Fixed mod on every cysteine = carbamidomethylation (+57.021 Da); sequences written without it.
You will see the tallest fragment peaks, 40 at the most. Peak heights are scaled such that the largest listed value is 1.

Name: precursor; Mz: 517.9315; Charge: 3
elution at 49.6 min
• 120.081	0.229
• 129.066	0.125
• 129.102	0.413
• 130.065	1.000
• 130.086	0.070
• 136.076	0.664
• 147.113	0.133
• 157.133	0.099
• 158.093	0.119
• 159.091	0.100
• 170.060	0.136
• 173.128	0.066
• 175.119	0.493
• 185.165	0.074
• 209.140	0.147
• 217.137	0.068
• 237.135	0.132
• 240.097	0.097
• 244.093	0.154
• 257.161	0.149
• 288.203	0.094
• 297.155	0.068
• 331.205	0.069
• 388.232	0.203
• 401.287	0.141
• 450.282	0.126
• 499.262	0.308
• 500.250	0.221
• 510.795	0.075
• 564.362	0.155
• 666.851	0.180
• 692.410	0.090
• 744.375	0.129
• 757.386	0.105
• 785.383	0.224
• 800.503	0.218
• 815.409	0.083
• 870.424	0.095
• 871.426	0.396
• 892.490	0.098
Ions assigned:
ion	m/z
y1 +K	147.113
y3 +FR	450.282
y5 +EI	692.410
y7 +AE	892.490
y8^2+ +K	510.795
b2 +[Gln->pyro-Glu]-QQ	240.097
y1-18	129.102
y1-17	130.086
imm. F	120.081
imm. Y	136.076
Putative peptide: [Gln->pyro-Glu]-QQYEKAEEIFRK (confidence 0.99)
Calculated monoisotopic mass: 1550.7729 Da | Mass error: -0.2 ppm | Share of listed intensity explained: 26% | Source protein: Tetratricopeptide repeat protein (Ferpe_1788, H9UE98) | Neutral mass: 1550.773 Da | Residues whose order the peaks leave open: Q1-Q2, Y3-E4, A6-E7, E8-I9, F10-R11

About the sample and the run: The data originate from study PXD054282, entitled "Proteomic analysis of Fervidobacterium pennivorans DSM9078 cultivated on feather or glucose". The biological material was derived from Fervidobacterium pennivorans DSM 9078. Recorded for this sample: strain: DSM 9078; genome: CP003260. Protein digestion was performed with trypsin. Measured on Orbitrap Exploris 480.